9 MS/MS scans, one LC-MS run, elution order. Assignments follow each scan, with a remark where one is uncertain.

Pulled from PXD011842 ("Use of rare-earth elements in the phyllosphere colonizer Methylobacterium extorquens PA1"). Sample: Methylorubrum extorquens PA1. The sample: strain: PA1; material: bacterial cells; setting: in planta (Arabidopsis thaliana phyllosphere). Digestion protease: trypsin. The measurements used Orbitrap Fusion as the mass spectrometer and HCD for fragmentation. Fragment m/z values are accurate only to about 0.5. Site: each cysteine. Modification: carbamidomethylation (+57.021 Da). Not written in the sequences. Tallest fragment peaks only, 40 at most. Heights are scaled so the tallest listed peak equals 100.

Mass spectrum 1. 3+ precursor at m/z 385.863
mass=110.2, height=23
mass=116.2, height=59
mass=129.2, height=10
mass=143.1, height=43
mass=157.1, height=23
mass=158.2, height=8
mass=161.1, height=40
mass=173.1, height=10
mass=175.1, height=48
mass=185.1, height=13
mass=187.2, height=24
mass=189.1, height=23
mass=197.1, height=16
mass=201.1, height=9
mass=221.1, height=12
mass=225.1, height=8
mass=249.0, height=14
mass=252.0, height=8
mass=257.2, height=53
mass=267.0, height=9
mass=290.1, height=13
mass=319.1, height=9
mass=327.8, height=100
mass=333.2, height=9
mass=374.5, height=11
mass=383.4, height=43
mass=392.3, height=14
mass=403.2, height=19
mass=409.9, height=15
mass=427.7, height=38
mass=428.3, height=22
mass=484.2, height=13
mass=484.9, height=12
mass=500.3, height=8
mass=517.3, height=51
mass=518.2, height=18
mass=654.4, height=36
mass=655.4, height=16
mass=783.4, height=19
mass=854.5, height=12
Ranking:
1. STLAEHNLDR (confidence 0.99)
PTMs: none
Chemical formula: C47H78N16O18
Monoisotopic mass: 1154.5680 Da
Share of listed intensity explained: 61%
Fragment annotation: 157.1 (y1-H2O); 161.1 (a2); 175.1 (y1); 187.2 (b4^2); 189.1 (b2); 252.0 (b5^2); 290.1 (y2); 327.8 (y5^2); 383.4 (y6-H2O^2); 392.3 (y6^2); 403.2 (y3); 427.7 (y7^2); 484.2 (y8^2 or b5-H2O); 500.3 (y4-NH3); 517.3 (y4); 518.2 (y4 M+1); 654.4 (y5); 655.4 (y5 M+1); 783.4 (y6); 854.5 (y7)

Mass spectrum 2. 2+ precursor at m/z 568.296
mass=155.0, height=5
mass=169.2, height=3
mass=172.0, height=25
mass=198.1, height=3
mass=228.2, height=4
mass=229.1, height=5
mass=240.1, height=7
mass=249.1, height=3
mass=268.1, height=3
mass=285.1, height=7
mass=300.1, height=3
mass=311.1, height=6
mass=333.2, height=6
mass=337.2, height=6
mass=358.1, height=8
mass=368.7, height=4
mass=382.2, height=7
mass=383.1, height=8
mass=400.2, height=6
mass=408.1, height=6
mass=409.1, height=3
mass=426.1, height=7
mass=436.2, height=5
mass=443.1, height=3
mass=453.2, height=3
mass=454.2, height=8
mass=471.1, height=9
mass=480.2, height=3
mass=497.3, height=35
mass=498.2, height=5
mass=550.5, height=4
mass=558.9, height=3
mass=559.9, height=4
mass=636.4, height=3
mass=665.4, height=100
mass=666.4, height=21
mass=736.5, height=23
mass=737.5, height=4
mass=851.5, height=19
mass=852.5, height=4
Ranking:
1. GNLDAPAPGPAR (confidence 0.99)
PTMs: none
Chemical formula: C48H78N16O16
Monoisotopic mass: 1134.5782 Da
Share of listed intensity explained: 75%
From protein: Short-chain dehydrogenase (BK022_01275, A0A1S1P8Y9)
Residues: 279-290
Fragment annotation: 155.0 (b2-NH3); 172.0 (b2); 228.2 (y2-H2O); 229.1 (y2-NH3); 268.1 (b3-NH3); 285.1 (b3); 383.1 (b4-NH3); 443.1 (a5); 453.2 (b5-H2O); 454.2 (b5-NH3); 471.1 (b5); 480.2 (y5-NH3); 497.3 (y5); 498.2 (y5 M+1); 665.4 (y7); 666.4 (y7 M+1); 736.5 (y8 or b8); 851.5 (y9); 852.5 (y9 M+1)

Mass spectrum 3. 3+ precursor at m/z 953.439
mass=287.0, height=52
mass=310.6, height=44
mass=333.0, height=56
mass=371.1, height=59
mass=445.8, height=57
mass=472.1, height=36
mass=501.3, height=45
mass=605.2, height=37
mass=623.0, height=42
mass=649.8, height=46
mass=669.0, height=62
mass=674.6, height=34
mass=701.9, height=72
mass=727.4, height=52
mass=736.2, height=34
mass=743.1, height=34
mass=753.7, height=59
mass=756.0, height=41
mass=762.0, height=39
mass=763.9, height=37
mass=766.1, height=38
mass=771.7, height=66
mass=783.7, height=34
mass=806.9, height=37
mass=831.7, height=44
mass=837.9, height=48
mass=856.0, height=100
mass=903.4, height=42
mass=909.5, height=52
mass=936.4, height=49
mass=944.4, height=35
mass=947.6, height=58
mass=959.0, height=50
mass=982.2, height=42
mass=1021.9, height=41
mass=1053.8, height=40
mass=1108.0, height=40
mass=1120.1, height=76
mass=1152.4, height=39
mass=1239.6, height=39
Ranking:
1. GKPDGAAGGAPAPTPDMQAEGM(ox)ADTSAATAK (confidence 0.35)
2. GKPDGAAGGAPAPTPDM(ox)QAEGMADTSAATAK (confidence 0.25)
Fragment annotation under the best match: 856.0 (y17^2); 947.6 (parent-H2O^3); 1239.6 (y13)

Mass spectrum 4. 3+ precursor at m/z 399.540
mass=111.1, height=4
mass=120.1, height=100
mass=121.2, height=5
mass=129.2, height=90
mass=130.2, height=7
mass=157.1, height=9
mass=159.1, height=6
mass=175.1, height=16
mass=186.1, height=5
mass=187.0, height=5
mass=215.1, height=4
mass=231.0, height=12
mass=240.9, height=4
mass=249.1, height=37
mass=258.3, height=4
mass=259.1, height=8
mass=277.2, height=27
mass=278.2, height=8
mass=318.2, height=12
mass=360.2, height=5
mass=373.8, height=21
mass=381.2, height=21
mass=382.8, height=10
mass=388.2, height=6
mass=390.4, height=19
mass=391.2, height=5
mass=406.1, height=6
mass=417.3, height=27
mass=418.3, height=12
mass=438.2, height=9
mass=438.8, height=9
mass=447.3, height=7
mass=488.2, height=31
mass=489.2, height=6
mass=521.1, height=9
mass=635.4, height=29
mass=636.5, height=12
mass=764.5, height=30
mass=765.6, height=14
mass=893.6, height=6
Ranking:
1. GVFEEFAGGKR (confidence 0.99)
PTMs: none
Chemical formula: C54H81N15O16
Monoisotopic mass: 1195.5986 Da
Share of listed intensity explained: 69%
From protein: Aspartate--tRNA(Asp/Asn) ligase (aspS, B7KN33)
Residues: 259-269
Fragment annotation: 120.1 (F immonium); 129.2 (a2); 157.1 (b2); 175.1 (y1); 318.2 (y6^2); 360.2 (y3); 373.8 (y7-H2O^2); 382.8 (y7^2); 417.3 (y4); 438.2 (y8-H2O^2); 438.8 (b9-H2O^2 or y8-NH3^2); 447.3 (y8^2); 488.2 (y5); 489.2 (y5 M+1); 521.1 (y9^2); 635.4 (y6); 636.5 (y6 M+1); 764.5 (y7); 765.6 (y7 M+1); 893.6 (y8)

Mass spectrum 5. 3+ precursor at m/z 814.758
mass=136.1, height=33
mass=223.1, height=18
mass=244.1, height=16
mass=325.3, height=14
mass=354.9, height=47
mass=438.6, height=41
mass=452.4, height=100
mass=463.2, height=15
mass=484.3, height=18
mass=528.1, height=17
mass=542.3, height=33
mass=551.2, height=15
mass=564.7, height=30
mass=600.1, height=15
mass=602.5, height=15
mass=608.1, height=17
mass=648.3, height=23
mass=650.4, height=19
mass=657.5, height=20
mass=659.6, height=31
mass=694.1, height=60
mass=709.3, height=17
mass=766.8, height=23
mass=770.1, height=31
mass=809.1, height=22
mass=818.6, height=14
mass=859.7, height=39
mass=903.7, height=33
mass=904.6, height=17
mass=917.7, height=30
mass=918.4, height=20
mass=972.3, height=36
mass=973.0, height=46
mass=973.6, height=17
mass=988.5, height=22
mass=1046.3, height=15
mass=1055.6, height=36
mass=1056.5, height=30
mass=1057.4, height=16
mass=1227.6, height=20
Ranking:
1. RGEVAHGPVPTLGDPTALDRQQQ (confidence 0.60)
Fragment annotation: 325.3 (b3-H2O); 452.4 (b9^2); 463.2 (b14^3); 542.3 (b11-H2O^2 or y4-NH3); 551.2 (b11^2); 608.1 (b12^2); 650.4 (b6); 657.5 (y5-NH3); 694.1 (b14^2); 770.1 (y14^2); 809.1 (parent-H2O^3); 859.7 (y16-H2O^2); 903.7 (b9); 904.6 (b9 M+1)

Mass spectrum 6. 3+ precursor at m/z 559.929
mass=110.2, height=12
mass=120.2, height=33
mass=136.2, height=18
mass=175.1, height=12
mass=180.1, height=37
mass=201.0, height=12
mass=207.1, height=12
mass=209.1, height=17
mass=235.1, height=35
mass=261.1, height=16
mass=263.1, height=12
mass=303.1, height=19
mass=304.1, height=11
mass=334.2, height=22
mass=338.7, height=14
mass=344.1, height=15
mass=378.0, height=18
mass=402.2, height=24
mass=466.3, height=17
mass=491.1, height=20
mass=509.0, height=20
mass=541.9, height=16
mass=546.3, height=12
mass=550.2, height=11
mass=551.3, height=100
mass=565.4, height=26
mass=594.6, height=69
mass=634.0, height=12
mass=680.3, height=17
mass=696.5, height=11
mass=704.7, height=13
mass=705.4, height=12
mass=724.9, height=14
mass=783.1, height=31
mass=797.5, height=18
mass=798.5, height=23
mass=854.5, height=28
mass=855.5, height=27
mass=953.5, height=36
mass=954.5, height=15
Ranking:
1. IM(ox)DDPHVGTITFCR (confidence 0.99)
PTMs: oxidation on M2
Chemical formula: C71H112N20O23S2
Monoisotopic mass: 1676.7651 Da
Share of listed intensity explained: 34%
From protein: Elongation factor G (fusA, A9W4P8)
Residues: 316-329
Fragment annotation: 110.2 (H immonium); 120.2 (F immonium); 175.1 (y1); 261.1 (b2); 491.1 (b4); 594.6 (y10^2); 696.5 (y5); 783.1 (y13^2); 797.5 (y6); 854.5 (y7); 953.5 (y8); 954.5 (y8 M+1)

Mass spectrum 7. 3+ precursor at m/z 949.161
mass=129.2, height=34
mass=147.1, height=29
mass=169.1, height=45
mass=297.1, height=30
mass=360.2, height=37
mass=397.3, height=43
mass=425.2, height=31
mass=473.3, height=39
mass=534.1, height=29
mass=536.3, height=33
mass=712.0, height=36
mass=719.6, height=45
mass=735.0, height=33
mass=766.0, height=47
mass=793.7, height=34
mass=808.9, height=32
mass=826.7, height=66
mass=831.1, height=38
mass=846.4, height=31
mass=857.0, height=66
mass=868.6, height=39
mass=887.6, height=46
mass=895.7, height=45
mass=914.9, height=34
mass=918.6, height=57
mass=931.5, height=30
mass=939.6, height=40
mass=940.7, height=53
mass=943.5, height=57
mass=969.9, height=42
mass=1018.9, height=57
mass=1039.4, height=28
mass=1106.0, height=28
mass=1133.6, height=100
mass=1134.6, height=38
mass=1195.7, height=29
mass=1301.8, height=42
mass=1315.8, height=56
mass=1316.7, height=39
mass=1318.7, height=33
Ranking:
1. RGVIAYAEASDPAKTPAETETAAGVLTR (confidence 0.90)
PTMs: none
Chemical formula: C122H201N35O43
Monoisotopic mass: 2844.4618 Da
Share of listed intensity explained: 38%
From protein: Tungsten-containing formylmethanofuran dehydrogenase, subunit B (Mext_1827, A0ABF7PFG9)
Residues: 323-350
Fragment annotation: 129.2 (a1); 766.0 (b15^2); 808.9 (y16^2); 857.0 (y17^2); 914.9 (y18^2 or b18^2); 931.5 (b9); 943.5 (parent-H2O^3); 1018.9 (y10); 1133.6 (b11); 1134.6 (b11 M+1); 1301.8 (b13); 1315.8 (y13); 1316.7 (y13 M+1)

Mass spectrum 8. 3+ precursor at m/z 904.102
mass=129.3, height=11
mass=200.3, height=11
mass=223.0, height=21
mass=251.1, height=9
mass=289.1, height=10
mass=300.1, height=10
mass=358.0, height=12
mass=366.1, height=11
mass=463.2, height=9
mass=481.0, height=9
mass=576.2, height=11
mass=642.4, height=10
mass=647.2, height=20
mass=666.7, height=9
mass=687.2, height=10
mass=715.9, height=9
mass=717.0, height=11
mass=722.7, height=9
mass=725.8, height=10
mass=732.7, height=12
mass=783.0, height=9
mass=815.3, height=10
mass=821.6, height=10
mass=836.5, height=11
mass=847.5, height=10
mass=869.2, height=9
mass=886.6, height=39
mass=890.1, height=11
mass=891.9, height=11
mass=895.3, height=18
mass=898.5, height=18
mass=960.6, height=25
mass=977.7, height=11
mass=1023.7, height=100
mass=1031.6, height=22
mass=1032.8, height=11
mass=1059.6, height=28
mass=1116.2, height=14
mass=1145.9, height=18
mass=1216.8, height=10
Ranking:
1. SYDDLAPCDLVIEAATEDEATKRK (confidence 0.90)
PTMs: only the fixed ones
Chemical formula: C114H184N30O44S
Monoisotopic mass: 2709.2803 Da
Share of listed intensity explained: 40%
Fragment annotation: 223.0 (a2); 251.1 (b2); 366.1 (b3); 463.2 (b4-H2O); 481.0 (b4); 576.2 (b5-H2O); 647.2 (b6-H2O); 732.7 (y6); 847.5 (y7); 895.3 (y16^2); 898.5 (parent-H2O^3); 1023.7 (y18^2)

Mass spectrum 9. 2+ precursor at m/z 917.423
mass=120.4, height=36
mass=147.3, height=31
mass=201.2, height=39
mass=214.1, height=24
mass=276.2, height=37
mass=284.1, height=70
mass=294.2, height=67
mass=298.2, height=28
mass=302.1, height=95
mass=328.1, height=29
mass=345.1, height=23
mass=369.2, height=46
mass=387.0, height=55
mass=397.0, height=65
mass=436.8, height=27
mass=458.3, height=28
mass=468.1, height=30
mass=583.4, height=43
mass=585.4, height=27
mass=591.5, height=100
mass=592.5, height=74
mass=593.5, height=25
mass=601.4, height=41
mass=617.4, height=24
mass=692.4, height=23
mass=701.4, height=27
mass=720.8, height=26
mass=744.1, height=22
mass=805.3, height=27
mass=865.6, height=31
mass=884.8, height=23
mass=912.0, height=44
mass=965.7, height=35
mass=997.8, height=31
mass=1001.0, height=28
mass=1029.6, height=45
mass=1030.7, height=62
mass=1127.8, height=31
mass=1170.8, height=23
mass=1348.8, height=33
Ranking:
1. EGDLADGFYM(ox)QPTVFK (confidence 0.90)
PTMs: oxidation on M10
Chemical formula: C83H120N18O27S
Monoisotopic mass: 1832.8291 Da
Share of listed intensity explained: 39%
From protein: Aldehyde dehydrogenase (aldA, A0A1S1P1Q5)
Residues: 377-392
Fragment annotation: 120.4 (F immonium); 147.3 (y1); 276.2 (y2-H2O); 294.2 (y2); 302.1 (b3); 458.3 (a5); 583.4 (b6-H2O); 591.5 (y5); 601.4 (b6); 617.4 (y10^2); 701.4 (y12-H2O^2 or y6-H2O); 1029.6 (y8); 1348.8 (y11)